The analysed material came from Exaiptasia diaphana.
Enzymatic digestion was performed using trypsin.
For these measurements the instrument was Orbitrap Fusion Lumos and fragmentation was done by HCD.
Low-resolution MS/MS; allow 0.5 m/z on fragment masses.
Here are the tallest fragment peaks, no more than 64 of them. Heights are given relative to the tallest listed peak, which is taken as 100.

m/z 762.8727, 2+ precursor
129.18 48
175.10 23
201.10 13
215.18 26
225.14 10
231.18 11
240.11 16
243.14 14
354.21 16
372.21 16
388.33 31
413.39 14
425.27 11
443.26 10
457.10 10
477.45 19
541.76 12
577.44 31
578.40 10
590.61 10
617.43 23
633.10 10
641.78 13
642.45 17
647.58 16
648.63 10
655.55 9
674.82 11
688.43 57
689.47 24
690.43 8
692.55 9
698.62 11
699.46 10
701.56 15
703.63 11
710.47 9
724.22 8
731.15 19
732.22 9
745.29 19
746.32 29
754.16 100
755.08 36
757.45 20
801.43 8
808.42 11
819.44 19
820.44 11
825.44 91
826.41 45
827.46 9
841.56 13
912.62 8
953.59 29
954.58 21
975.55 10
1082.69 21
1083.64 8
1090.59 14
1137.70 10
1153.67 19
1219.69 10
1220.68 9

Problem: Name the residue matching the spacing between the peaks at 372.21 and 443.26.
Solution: The distance between the peaks is 71.05, which fits the residue mass of alanine (A), 71.04.

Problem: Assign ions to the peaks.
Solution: 175.10 is y1 +R; 388.33 is y3 +VN; 617.43 is y5 +ND; 688.43 is y6 +A; 825.44 is y7 +H; 413.39 is y7^2+; 953.59 is y8 +K; 477.45 is y8^2+; 1082.69 is y9 +E; 1153.67 is y10 +A; 577.44 is y10^2+; 698.62 is y12^2+ +LE; 243.14 is b2 +EL; 372.21 is b3 +E; 443.26 is b4 +A; 1137.70 is b10; 808.42 is y7-NH3; 225.14 is b2-H2O; 354.21 is b3-H2O; 425.27 is b4-H2O; 819.44 is b7-H2O; 1219.69 is b11-NH3; 215.18 is a2; 754.16 is p-H2O^2+; 689.47 is y6 M+1; 826.41 is y7 M+1; 954.58 is y8 M+1; 1083.64 is y9 M+1; 1220.68 is b11-NH3 M+1

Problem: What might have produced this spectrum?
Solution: ELEAEKHANDVNR
How sure: high